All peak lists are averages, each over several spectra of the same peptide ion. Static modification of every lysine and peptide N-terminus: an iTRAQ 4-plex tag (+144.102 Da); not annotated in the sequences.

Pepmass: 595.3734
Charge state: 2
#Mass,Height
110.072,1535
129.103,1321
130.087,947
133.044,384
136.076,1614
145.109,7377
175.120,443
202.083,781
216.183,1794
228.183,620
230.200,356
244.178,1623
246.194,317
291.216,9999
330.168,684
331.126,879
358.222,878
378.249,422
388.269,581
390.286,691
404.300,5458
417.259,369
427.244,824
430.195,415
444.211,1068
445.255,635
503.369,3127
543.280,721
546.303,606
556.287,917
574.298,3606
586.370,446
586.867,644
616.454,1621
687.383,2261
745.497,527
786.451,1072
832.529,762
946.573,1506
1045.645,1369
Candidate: VNSEIVIK
Assignment confidence: 99%
Modified residues: only the fixed ones; Molecular formula: C48[13C]6H96N12[15N]2O15; Explained intensity: 81%; From protein: Inositol-3-phosphate synthase 1 (INO1, Q8I3Y8); Location: 443-450; Stretches of unproven order: none
Fragment ions:
- tag ion, 145.11
- int NS, 202.08
- a1, 216.18
- b1, 244.18
- y1, 291.22
- int SEI, 330.17
- int NSE, 331.13
- b2, 358.22
- y2, 404.30
- a3, 417.26
- b3-H2O, 427.24
- int NSEI, 444.21
- b3, 445.26
- y3, 503.37
- a4, 546.30
- b4-H2O, 556.29
- b4, 574.30
- precursor-H2O²⁺, 586.37
- precursor-NH3²⁺, 586.87
- y4, 616.45
- b5, 687.38
- y5, 745.50
- b6, 786.45
- y6, 832.53
- y7, 946.57

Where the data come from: The sample analysed here came from Plasmodium falciparum. Acquired with HCD fragmentation.